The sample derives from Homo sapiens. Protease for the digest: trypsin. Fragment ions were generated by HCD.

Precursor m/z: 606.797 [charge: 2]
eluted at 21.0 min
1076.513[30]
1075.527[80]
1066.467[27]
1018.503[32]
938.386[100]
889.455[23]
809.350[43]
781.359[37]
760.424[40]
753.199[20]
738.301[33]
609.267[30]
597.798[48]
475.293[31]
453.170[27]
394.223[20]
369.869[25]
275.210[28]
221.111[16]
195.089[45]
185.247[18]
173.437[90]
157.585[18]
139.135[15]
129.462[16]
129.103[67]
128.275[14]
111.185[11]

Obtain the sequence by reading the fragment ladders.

Precursor (2+) at m/z 606.797: neutral mass 1211.579 Da.

Here is the y series, read from the C-terminus and starting from water plus a proton (19.018):
y2 275.210: +256.192 = a mass that would fit K + K
y4 475.293: +200.083 = possibly A + E (order not shown)
y ion 760.424: +285.131 = possibly E + R, or V + W (order not shown)
y ion 889.455: +129.031 = E
y ion 1018.503: +129.048 = E
y ion 1075.527: +57.024 = G
The gap from the last y ion to the whole peptide (MH+) is 137.06, which corresponds to H

The b series goes from the N-terminus, and its starting value is a proton (1.007):
b2 195.089: +194.082 = possibly G + H (order not shown)
b4 453.170: +258.081 = a mass that would fit E + E
b ion 609.267: +156.097 = possibly R, or G + V (order not shown)
b ion 738.301: +129.034 = E
b ion 809.350: +71.049 = A
b ion 938.386: +129.036 = E
b ion 1066.467: +128.081 = K
MH+ less water exceeds the last b ion by 128.11, corresponding to K

What the steps support is HGEE(156.097 Da)EAEKK; they leave the rest open.

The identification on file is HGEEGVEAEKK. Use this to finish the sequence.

The gap of 156.097 is GV, calculated 156.090.
Calculated mass 1211.578 Da; observed 1211.579 Da.

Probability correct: 0.99
Fragment assignments: 275.210 y2, 475.293 y4, 760.424 y7, 889.455 y8, 1018.503 y9, 1075.527 y10, 195.089 b2, 453.170 b4, 609.267 b6, 738.301 b7, 809.350 b8, 938.386 b9, 1066.467 b10, 129.103 y1-H2O, 597.798 p-H2O^2